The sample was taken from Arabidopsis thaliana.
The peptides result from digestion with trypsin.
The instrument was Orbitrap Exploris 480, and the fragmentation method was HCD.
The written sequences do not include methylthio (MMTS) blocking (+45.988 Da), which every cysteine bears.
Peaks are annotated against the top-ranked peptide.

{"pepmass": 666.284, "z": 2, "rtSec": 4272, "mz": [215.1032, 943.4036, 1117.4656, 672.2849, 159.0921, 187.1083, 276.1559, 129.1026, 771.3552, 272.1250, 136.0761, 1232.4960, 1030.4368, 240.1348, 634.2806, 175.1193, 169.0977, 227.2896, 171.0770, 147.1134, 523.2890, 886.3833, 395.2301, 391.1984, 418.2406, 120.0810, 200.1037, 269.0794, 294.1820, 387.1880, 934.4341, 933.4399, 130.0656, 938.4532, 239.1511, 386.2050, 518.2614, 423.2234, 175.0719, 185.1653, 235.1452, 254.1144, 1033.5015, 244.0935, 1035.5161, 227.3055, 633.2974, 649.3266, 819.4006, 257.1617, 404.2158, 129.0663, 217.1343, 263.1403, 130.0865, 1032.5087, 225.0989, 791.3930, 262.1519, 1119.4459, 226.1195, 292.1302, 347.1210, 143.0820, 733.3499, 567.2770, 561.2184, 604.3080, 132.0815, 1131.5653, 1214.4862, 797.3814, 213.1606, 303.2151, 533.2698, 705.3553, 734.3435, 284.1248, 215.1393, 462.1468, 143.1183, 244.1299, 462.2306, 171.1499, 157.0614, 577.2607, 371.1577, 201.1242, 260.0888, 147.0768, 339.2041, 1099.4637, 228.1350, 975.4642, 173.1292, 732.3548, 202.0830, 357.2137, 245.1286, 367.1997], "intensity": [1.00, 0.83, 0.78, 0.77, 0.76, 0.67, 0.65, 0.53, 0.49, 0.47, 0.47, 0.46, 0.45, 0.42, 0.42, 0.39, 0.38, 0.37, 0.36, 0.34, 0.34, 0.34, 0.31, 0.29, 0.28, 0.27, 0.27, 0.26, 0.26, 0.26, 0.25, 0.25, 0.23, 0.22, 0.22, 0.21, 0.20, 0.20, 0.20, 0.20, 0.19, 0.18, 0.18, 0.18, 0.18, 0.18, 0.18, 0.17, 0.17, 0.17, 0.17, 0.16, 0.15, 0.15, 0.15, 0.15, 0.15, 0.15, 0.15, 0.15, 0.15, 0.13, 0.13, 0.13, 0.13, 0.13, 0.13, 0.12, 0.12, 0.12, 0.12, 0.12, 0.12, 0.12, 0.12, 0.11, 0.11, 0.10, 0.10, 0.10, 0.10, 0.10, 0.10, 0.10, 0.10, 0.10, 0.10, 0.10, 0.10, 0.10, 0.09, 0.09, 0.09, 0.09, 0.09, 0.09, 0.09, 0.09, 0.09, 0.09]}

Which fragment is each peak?
147.1134 y1; 294.1820 y2; 395.2301 y3; 523.2890 y5; 672.2849 y6; 771.3552 y7; 886.3833 y8; 943.4036 y9; 1030.4368 y10; 1117.4656 y11; 1232.4960 y12; 215.1032 b2; 561.2184 b6; 129.1026 y1-18; 130.0865 y1-17; 1099.4637 y11-18; 1214.4862 y12-18; 284.1248 b3-18; 371.1577 b4-18; 187.1083 a2; 260.0888 int. SGD; 272.1250 int. GDV; 347.1210 int. DSSG; 120.0810 immonium F

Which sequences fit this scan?
1. VDSSGDVCGATFK | 99%

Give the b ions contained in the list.
b2 and b6.

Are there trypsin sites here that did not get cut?
The peptide contains none.

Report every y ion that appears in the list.
y1, y2, y3, y5, y6, y7, y8, y9, y10, y11 and y12.